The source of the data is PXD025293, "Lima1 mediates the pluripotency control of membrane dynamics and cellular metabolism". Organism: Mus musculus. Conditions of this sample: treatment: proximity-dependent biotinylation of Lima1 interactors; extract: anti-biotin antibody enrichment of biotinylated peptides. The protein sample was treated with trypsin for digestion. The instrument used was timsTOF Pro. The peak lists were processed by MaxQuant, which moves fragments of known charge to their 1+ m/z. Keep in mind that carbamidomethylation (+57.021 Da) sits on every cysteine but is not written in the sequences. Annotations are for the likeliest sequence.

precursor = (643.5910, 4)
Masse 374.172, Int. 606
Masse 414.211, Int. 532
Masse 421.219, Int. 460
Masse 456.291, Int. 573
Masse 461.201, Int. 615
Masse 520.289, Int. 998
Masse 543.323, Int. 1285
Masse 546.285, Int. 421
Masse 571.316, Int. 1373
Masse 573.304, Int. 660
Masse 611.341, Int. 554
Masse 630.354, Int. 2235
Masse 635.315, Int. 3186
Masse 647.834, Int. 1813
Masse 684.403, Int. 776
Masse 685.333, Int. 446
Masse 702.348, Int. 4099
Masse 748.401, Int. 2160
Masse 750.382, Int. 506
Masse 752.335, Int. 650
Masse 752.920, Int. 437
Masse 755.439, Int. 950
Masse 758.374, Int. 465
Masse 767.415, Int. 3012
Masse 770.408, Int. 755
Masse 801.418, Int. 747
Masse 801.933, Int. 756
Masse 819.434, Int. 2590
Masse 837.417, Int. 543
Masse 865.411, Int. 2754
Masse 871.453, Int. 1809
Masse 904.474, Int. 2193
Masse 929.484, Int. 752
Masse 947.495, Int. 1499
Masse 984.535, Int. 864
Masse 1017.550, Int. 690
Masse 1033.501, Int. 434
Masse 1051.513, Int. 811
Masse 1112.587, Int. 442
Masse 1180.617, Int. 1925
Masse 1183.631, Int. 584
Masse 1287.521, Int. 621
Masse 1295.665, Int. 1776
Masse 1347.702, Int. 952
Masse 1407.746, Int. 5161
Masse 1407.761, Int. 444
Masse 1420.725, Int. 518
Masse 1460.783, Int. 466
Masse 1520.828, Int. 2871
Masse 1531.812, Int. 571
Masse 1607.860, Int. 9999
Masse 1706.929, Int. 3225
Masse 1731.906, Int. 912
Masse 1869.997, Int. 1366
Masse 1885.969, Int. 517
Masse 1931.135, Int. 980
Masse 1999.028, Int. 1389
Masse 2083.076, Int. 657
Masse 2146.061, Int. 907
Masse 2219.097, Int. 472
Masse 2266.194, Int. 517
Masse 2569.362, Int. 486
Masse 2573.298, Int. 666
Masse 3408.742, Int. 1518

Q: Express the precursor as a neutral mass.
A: (m/z − 1.00728) × 4 = 2570.335 Da.

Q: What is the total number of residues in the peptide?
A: 22 amino acid residues.

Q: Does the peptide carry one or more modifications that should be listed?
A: Yes. Modification list: oxidation on M5.

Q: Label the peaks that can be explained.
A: 414.211: int YLH | 543.323: y5 | 573.304: b5 | 630.354: y6 | 647.834: y11^2 | 702.348: b6 | 750.382: y7-NH3 | 767.415: y7 | 837.417: a7 | 865.411: b7 | 904.474: y8 | 1017.550: y9 | 1033.501: b9-H2O | 1051.513: b9 | 1180.617: y10 | 1407.746: y12 | 1520.828: y13 | 1607.860: y14 | 1706.929: y15 | 1869.997: y16 | 1999.028: y17 | 2146.061: y18 | 2266.194: y20-CH4SO

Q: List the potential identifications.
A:
  LQLAM(+15.99)EYVSIINYLHHSPLGTR (very strong)

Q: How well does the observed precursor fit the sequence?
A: The error is +1.3 ppm, given a calculated m/z of 643.5902.

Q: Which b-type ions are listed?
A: b5, b6, b7 and b9.

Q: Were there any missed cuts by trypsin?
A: None.

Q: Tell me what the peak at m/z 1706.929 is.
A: The identity of the m/z 1706.929 peak is y15: the last 15 residues (VSIINYLHHSPLGTR), charge 1+.